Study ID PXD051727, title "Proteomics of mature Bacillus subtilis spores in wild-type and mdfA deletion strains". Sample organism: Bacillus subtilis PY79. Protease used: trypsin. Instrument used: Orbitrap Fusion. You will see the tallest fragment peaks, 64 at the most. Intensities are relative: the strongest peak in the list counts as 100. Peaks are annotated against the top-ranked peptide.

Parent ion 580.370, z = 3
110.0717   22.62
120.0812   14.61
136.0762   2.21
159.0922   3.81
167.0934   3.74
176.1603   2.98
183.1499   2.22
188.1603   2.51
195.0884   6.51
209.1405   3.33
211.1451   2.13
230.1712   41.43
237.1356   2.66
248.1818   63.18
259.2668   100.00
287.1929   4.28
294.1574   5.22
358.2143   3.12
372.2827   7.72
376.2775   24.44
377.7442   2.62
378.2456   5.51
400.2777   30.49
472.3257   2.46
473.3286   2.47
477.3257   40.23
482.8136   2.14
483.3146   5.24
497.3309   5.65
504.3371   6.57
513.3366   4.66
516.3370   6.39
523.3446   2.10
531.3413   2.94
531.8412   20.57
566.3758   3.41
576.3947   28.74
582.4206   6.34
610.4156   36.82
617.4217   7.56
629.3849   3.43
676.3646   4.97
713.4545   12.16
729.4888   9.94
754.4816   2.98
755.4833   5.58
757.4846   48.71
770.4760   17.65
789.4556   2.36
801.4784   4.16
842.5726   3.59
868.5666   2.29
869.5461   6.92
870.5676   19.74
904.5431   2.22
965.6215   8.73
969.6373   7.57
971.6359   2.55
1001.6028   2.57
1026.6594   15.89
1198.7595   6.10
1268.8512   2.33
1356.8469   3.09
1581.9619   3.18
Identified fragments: 376.2775 -> y1+ +K[+229.1629], 477.3257 -> y2+ +T, 576.3947 -> y3+ +V, 713.4545 -> y4+ +H, 770.4760 -> y5+ +G, 869.5461 -> y6+ +V, 287.1929 -> b1+ +[+229.1629]-G, 400.2777 -> b2+ +I, 497.3309 -> b3+ +P, 610.4156 -> b4+ +I, 757.4846 -> b5+ +F, 870.5676 -> b6+ +I, 969.6373 -> b7+ +V, 1026.6594 -> b8+ +G, 482.8136 -> y7-H2O++, 372.2827 -> a2+, 582.4206 -> a4+, 729.4888 -> a5+, 842.5726 -> a6+, 167.0934 -> internal GH-CO, 183.1499 -> internal IP-CO, 195.0884 -> internal GH, 209.1405 -> internal HV-CO, 211.1451 -> internal IP, 237.1356 -> internal HV, 294.1574 -> internal VGH, 358.2143 -> internal PIF, 110.0717 -> imm H, 120.0812 -> imm F, 230.1712 -> cleaved tag
Top hit: [+229.1629]-GIPIFIVGHVTK[+229.1629] - 99%
Modified residues: a TMT 6/10/11-plex tag on the N-terminus and a TMT 6/10/11-plex tag on K12
Explained intensity: 59%